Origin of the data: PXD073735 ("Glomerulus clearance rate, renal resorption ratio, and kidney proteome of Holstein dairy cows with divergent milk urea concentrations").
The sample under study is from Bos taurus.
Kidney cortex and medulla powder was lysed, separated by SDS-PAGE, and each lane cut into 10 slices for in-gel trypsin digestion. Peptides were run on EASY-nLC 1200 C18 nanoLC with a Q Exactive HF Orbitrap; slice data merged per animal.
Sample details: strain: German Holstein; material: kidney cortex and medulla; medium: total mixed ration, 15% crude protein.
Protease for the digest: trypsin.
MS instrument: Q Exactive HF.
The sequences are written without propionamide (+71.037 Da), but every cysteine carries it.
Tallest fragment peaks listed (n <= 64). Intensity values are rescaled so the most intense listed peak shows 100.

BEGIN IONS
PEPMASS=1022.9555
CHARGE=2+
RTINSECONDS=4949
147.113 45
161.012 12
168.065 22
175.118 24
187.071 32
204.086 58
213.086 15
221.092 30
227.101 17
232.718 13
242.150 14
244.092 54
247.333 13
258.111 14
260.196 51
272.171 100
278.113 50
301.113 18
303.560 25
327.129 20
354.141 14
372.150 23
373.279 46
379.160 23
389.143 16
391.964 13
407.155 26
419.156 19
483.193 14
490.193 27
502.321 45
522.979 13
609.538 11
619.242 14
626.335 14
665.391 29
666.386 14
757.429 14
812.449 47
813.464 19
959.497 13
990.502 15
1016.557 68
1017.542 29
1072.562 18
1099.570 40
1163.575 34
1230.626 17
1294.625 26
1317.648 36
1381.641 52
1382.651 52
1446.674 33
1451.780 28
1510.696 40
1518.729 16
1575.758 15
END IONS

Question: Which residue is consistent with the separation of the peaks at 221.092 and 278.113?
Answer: A gap of 57.021 fits glycine (G), residue mass 57.021.

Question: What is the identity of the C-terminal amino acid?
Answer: That is lysine (K).

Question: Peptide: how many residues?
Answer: Residues: 18.

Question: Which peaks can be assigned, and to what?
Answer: y1 (147.113); y2 (260.196); y3 (373.279); y4 (502.321); y5 (665.391); y6 (812.449); y8 (1016.557); y9 (1163.575); y10 (1294.625); y11 (1381.641); y12 (1510.696); b2 (221.092); b3 (278.113); b4 (407.155); y10-CH4SO (1230.626); y11-CH4SO (1317.648); b4-H2O (389.143); a4 (379.160); internal GGE (244.092); internal GGEG (301.113); internal AESM (419.156); y11 isotope (1382.651)

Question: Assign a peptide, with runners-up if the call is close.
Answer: YGGEGAESMM(+15.99)GFFYELLK
P(correct): 95%